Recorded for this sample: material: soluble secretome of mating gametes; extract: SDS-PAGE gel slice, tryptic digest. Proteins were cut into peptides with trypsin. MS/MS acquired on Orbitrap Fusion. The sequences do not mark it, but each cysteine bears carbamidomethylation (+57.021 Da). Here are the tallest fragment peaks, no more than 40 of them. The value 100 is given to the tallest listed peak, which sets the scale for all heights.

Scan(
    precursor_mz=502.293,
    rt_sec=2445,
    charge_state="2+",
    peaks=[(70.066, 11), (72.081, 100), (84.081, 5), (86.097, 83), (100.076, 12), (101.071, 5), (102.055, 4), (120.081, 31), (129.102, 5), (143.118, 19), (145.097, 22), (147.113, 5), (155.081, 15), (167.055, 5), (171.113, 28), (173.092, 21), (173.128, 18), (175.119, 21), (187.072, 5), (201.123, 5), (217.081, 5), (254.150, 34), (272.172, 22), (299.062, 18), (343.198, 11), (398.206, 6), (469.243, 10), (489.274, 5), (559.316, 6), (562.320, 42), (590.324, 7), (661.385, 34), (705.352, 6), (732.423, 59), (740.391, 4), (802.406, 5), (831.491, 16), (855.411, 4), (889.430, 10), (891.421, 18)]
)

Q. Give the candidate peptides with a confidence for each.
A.
* ATVAVSAGTVK | 0.99

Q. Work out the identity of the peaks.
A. 147.11 (y1), 562.32 (y6), 661.39 (y7), 732.42 (y8), 831.49 (y9), 173.09 (b2), 343.20 (b4), 129.10 (y1-H2O), 155.08 (b2-H2O), 254.15 (b3-H2O), 740.39 (b9-H2O), 145.10 (a2), 173.13 (internal TV-CO), 201.12 (internal TV), 72.08 (immonium V), 84.08 (immonium K-NH3)
Another precursor seems to contribute: LGEDTGLGSR/2 at m/z 502.75, with 171.11 (b2), 175.12 (y1), 489.27 (y5), 590.32 (y6), 705.35 (y7), 891.42 (y9)